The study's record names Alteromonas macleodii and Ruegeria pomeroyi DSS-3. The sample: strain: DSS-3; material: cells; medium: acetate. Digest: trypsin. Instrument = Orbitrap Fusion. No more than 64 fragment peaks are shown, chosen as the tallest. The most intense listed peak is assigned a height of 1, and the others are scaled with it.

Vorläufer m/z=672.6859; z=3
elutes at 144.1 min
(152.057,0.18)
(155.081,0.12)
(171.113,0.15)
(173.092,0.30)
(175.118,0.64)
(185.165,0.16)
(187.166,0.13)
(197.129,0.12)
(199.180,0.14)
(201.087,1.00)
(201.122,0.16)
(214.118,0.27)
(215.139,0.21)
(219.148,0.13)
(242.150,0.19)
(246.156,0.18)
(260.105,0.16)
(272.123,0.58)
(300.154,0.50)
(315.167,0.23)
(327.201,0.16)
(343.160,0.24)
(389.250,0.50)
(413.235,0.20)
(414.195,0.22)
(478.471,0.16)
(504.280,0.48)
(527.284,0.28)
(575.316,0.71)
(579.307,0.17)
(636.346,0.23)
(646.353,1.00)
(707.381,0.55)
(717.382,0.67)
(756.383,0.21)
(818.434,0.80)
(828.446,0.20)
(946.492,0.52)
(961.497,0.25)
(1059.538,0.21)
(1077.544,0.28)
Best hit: AEAAALIDALMQTAAADTIR
Assignment confidence: very strong, 99%
Molecular formula: C85H146N24O30S; Monoisotopic mass: 2015.0357 Da; Precursor mass error: +0.1 ppm; Explained intensity: 76%; Cleavages seen: 14 of 19; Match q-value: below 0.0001; Protein: Alkylphosphonate utilization protein PhnG (phnG, Q5LW74); Position in protein: 95-114; Taxon: Ruegeria pomeroyi
Peak annotations: a2 = 173.092, y1 = 175.118, int TI-18 = 197.129, b2 = 201.087, int AAA = 214.118, int TI = 215.139, int MQ = 260.105, b3 = 272.123, int IDA = 300.154, y6-17^2+ = 315.167, int AAAL = 327.201, b4 = 343.160, y3 = 389.250, b5 = 414.195, y4 = 504.280, b6 = 527.284, y5 = 575.316, y6 = 646.353, y7 = 717.382, y8 = 818.434, y16-18^2+ = 828.446, y9 = 946.492, y10-18 = 1059.538, y10 = 1077.544